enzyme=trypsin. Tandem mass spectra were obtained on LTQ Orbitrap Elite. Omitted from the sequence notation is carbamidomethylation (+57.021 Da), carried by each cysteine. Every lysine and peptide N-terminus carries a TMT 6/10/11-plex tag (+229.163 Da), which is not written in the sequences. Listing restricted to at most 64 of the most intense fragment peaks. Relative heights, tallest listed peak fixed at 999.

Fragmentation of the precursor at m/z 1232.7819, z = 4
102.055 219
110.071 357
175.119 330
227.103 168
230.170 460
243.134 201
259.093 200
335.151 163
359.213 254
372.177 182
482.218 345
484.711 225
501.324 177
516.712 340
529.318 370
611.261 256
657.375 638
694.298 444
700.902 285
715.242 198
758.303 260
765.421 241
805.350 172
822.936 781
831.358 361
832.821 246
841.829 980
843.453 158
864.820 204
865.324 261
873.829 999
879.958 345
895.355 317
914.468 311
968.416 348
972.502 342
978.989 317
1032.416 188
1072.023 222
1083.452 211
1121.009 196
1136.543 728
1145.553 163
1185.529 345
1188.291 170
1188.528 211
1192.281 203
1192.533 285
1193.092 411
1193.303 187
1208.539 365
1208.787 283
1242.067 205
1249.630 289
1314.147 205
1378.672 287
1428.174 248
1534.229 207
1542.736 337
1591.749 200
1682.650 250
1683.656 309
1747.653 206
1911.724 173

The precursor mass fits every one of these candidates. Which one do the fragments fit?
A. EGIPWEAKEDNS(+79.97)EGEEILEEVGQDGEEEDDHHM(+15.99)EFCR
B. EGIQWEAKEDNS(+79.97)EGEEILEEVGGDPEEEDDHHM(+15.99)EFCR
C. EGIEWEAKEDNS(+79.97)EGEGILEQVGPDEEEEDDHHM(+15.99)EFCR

It's B: EGIQWEAKEDNS(+79.97)EGEEILEEVGGDPEEEDDHHM(+15.99)EFCR.

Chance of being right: 99%
Interpreted peaks:
- 102.06: immonium E
- 110.07: immonium H
- 175.12: y1
- 227.10: internal PE
- 230.17: tag ion
- 243.13: internal EI
- 259.09: internal EE
- 335.15: y2
- 359.21: b1
- 372.18: internal EEI
- 482.22: y3
- 484.71: y7-CH4SO++
- 501.32: a3
- 516.71: y7++
- 529.32: b3
- 611.26: y4
- 657.38: b4
- 694.30: y5-CH4SO
- 700.90: b8++
- 715.24: internal PEEEDD
- 758.30: y5
- 765.42: b9++
- 822.94: b10++
- 831.36: y6-CH4SO
- 841.83: y13-CH4SO++
- 843.45: b5
- 864.82: y13-H2O++
- 865.32: y13-H2O++ 13C
- 873.83: y13++
- 879.96: b11++
- 895.36: y6
- 914.47: b12-H3PO4++
- 968.42: y7-CH4SO
- 972.50: b6
- 978.99: b13-H3PO4++
- 1032.42: y7
- 1072.02: b15-H3PO4++
- 1121.01: b15++
- 1136.54: b16-H3PO4++
- 1185.53: b16++
- 1193.09: b17-H3PO4++
- 1242.07: b17++
- 1249.63: b18-H3PO4++
- 1314.15: b19-H3PO4++
- 1378.67: b20-H3PO4++
- 1542.74: b24-H3PO4++
- 1682.65: y13-CH4SO
- 1683.66: y13-CH4SO 13C
- 1911.72: y16-CH4SO